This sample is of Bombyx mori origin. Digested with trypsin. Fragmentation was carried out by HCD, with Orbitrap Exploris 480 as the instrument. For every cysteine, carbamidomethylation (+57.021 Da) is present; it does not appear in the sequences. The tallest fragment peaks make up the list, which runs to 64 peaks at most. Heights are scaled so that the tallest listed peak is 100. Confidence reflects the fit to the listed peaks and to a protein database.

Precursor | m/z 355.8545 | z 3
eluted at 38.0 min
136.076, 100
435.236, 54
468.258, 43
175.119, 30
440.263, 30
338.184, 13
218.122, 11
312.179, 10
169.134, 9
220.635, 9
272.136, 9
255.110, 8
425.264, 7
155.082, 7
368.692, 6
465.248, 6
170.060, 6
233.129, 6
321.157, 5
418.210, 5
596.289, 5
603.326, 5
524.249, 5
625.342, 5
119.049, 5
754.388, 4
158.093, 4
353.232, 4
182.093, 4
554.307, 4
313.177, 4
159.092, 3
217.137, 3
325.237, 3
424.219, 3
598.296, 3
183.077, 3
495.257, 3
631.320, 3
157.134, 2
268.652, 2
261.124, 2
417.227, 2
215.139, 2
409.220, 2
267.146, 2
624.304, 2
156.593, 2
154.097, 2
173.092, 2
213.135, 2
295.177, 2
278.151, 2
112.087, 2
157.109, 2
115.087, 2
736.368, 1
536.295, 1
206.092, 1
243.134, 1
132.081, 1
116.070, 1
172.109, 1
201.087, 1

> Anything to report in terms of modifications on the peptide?
None.

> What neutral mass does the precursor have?
By the relation M = (m/z − 1.00728) × 3, M is 1064.542 Da.

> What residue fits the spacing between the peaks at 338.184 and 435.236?
Peak-to-peak difference 97.052; matches proline (P), residue mass 97.053.

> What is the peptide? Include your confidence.
DRPVYPYR
Chance of being right: 99%
Also possible: -

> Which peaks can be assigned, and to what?
175.12 [y1], 338.18 [y2], 435.24 [y3], 218.12 [y3^2], 598.30 [y4], 233.13 [y5^3], 272.14 [b2], 468.26 [b4], 631.32 [b5], 157.11 [y1-H2O], 158.09 [y1-NH3], 321.16 [y2-NH3], 417.23 [y3-H2O], 418.21 [y3-NH3], 255.11 [b2-NH3], 440.26 [a4], 603.33 [a5], 261.12 [YP internal], 353.23 [RPV internal], 112.09 [immonium R-NH3], 136.08 [immonium Y]
Probably mixed in: QAIEAEIHR (3+, m/z 356.19): 312.18 [y2], 425.26 [y3], 554.31 [y4], 625.34 [y5], 754.39 [y6]